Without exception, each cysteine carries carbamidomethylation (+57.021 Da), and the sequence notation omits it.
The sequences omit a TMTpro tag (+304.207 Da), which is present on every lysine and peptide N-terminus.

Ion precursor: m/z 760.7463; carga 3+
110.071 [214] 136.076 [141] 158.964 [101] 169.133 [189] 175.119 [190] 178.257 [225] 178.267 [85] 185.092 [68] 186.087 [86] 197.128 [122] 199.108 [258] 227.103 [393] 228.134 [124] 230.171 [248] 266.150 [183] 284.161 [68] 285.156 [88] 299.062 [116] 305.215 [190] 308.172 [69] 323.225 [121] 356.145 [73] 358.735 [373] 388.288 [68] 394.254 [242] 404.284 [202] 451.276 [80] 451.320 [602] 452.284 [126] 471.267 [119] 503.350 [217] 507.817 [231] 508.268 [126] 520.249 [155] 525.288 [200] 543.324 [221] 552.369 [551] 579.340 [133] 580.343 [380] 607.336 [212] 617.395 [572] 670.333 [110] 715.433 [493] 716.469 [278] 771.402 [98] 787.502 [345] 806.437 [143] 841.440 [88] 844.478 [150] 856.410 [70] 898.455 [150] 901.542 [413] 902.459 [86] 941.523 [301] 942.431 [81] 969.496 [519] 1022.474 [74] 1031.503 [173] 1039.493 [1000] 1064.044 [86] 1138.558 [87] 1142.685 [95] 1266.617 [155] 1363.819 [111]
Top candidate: VVNVANLGAVPSSQDNVHR - 0.90
Modified residues: only the fixed ones | Elemental formula: C91[13C]7H163N29[15N]2O31 | Monoisotopic mass: 2279.2307 Da | Cleavages seen: 12 of 18 | Protein match: AP-3 complex subunit beta-1 (Ap3b1, Q9Z1T1) | Species: Mus musculus | Order not shown by the fragments: G8-A9, S12-D15, N16-H18
What each peak is: 110.071 immonium H, 175.119 y1, 228.134 int GAV, 266.150 int VPS-H2O, 284.161 int VPS, 285.156 int NVA, 305.215 cleaved tag, 404.284 b1, 503.350 b2, 508.268 y4-NH3, 520.249 y9(2+), 525.288 y4, 617.395 b3, 716.469 b4, 787.502 b5, 901.542 b6, 942.431 y8, 1022.474 y9-NH3, 1039.493 y9, 1138.558 y10, 1142.685 b9, 1266.617 y12

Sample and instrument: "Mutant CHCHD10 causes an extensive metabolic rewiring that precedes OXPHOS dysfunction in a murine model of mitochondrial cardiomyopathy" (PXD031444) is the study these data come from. The sample derives from Mus musculus. Recorded for this sample: material: heart. Digest: trypsin. Instrument: Orbitrap Fusion Lumos; fragmentation: HCD.